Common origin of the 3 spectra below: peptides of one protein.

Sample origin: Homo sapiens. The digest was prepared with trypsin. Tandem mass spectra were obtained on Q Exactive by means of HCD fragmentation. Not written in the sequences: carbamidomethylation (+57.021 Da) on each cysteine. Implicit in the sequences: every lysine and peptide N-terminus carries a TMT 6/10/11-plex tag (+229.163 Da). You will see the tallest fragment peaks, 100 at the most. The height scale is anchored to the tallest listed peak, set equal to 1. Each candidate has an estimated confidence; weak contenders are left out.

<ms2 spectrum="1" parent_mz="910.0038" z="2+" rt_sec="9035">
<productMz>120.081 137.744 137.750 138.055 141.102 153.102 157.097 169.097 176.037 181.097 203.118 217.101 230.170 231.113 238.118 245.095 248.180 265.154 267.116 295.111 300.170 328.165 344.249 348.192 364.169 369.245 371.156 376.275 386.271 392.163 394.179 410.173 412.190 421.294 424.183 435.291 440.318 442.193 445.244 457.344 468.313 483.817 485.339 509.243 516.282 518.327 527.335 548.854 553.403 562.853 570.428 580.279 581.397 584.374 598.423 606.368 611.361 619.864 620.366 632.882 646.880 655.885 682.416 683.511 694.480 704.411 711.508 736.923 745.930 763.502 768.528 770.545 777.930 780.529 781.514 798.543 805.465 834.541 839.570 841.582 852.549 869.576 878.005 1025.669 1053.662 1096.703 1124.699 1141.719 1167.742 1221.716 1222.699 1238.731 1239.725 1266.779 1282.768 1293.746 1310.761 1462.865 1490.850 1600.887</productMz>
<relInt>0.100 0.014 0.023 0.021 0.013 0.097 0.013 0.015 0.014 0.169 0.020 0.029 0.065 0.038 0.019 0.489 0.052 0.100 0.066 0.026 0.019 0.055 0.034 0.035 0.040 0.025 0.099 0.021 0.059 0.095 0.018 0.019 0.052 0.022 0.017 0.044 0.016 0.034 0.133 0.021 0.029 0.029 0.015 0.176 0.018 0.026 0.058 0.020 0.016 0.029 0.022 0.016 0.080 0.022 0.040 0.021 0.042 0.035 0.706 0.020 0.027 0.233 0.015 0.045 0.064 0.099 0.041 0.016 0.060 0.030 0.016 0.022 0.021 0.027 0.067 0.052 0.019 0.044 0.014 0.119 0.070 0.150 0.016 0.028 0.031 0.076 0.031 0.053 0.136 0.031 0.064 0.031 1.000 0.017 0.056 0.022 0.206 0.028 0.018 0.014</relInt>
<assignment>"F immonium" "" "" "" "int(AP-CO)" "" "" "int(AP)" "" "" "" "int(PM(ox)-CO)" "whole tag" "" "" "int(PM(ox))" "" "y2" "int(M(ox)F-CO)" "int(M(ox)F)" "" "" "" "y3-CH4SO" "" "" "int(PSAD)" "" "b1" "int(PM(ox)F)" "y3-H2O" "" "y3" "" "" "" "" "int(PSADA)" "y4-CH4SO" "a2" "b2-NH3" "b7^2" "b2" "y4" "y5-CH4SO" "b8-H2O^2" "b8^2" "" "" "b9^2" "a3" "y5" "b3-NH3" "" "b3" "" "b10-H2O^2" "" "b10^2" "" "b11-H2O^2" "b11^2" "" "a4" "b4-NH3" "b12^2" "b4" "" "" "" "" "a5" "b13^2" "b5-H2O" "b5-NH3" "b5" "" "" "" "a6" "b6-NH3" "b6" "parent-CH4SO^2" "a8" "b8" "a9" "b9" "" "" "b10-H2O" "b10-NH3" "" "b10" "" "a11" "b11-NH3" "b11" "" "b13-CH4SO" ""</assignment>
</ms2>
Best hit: RVIISAPSADAPM(ox)FV, 99%

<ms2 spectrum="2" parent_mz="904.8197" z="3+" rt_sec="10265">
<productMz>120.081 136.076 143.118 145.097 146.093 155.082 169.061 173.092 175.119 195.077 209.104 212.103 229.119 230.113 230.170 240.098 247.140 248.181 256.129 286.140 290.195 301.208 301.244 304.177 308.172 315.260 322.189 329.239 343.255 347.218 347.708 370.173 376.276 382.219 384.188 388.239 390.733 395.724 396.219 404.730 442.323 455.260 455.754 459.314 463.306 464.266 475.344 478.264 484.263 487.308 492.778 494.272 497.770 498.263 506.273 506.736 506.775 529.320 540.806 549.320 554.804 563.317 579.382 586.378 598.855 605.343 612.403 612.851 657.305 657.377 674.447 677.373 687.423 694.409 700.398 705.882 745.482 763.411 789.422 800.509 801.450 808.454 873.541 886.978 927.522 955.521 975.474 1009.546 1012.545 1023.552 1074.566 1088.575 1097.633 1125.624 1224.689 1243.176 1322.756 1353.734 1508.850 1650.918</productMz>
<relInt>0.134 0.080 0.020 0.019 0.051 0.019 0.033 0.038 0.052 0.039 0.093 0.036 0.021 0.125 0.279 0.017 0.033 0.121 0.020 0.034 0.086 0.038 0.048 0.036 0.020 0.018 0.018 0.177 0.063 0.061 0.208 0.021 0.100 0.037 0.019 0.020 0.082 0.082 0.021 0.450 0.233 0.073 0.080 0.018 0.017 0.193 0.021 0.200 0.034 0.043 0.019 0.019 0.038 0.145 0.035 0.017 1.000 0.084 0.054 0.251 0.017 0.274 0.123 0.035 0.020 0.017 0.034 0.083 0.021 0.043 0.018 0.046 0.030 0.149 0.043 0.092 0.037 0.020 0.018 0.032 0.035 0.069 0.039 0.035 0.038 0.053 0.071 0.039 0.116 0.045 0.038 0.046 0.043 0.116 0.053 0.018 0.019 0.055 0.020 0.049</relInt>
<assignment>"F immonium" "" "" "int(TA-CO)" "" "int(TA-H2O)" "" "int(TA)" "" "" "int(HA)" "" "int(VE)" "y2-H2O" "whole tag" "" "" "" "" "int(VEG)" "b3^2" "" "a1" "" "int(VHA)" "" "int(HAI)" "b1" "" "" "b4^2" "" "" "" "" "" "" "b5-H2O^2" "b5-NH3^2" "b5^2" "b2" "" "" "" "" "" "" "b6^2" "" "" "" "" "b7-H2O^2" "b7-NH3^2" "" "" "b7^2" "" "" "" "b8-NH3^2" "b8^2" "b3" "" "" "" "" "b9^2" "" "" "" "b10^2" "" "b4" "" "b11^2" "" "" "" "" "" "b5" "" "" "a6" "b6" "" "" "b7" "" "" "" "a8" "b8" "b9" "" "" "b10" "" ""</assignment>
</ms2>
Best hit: VIHDNFGIVEGLM(ox)TTVHAITATQ, 90%

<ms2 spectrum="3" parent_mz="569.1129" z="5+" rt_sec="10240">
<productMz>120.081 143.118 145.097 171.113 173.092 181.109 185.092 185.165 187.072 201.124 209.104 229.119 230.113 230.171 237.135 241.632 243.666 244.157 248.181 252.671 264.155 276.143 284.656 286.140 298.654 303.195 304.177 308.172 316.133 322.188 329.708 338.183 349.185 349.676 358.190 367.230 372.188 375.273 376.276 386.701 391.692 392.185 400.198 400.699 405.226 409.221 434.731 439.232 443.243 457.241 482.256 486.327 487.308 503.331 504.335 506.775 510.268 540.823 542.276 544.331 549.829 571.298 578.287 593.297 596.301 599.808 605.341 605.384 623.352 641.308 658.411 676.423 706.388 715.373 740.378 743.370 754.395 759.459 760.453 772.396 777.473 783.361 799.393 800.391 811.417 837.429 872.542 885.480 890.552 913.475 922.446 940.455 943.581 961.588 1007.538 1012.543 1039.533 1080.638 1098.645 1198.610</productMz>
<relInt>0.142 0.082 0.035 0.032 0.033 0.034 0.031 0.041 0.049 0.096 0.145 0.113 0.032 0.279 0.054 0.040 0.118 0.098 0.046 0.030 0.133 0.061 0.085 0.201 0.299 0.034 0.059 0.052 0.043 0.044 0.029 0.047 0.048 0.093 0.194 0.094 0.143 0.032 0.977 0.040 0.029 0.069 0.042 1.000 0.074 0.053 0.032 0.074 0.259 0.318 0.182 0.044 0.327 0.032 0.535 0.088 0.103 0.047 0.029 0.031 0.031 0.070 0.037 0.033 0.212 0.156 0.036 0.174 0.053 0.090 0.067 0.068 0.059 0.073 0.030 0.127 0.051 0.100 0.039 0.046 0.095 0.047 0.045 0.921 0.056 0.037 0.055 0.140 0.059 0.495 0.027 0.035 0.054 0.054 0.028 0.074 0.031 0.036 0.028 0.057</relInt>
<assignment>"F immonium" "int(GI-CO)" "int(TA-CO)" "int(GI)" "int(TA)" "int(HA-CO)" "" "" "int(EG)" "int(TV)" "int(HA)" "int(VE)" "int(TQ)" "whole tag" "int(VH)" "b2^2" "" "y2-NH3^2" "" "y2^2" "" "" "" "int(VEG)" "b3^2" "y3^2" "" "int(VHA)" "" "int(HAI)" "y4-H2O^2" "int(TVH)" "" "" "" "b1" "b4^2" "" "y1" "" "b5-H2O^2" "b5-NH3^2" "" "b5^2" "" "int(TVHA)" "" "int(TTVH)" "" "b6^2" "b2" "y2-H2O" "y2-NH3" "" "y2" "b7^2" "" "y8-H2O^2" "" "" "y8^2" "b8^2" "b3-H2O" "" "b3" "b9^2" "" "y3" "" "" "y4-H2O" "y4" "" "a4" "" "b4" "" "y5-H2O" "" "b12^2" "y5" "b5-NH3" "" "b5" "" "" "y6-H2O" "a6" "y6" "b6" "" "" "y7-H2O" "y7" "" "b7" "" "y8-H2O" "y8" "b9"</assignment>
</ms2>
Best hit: HDNFGIVEGLMTTVHAITATQK, 99%

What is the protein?
Glyceraldehyde-3-phosphate dehydrogenase (GAPDH, P04406).

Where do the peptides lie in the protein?
RVIISAPSADAPMFV (118-132), VIHDNFGIVEGLMTTVHAITATQ (163-185), HDNFGIVEGLMTTVHAITATQK (165-186).

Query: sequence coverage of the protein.
The peptides cover 39 of the 335 residues, i.e. 12%.